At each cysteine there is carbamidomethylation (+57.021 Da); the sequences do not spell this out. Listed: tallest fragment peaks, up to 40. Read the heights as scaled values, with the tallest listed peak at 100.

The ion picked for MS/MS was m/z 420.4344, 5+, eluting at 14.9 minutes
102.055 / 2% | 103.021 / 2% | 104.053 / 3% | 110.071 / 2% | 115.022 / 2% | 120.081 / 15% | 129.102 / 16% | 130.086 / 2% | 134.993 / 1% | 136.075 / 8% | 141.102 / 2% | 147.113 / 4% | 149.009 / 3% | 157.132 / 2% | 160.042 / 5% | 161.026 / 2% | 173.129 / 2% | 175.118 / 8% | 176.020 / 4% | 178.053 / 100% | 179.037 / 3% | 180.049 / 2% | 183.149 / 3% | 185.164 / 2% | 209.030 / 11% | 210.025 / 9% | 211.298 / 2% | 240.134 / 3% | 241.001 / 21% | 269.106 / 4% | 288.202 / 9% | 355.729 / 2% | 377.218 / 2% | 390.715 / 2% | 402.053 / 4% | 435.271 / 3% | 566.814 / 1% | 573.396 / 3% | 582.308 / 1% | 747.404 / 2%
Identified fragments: y1 175.118 | y2 288.202 | y3 435.271 | y10^2 566.814 | b2-H2O 240.134 | b7-H2O^2 390.715 | a1 102.055 | imm. F 120.081
Best hit: EKSDKPIPAGTARPNTFLR
Confidence: very likely
Modifications: none | Calculated mass: 2097.1331 Da | Mass error: +1.2 ppm | Intensity explained: 16%

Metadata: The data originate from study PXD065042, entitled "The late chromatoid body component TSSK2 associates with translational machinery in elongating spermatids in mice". Taxon: Mus musculus. Sample conditions: strain: C57BL/6; material: testis lysate; treatment: anti-TSSK2 immunoprecipitation; extract: co-immunoprecipitation on Protein G beads. Peptides were produced with trypsin as the protease. Fragmentation: HCD; instrument: Q Exactive HF.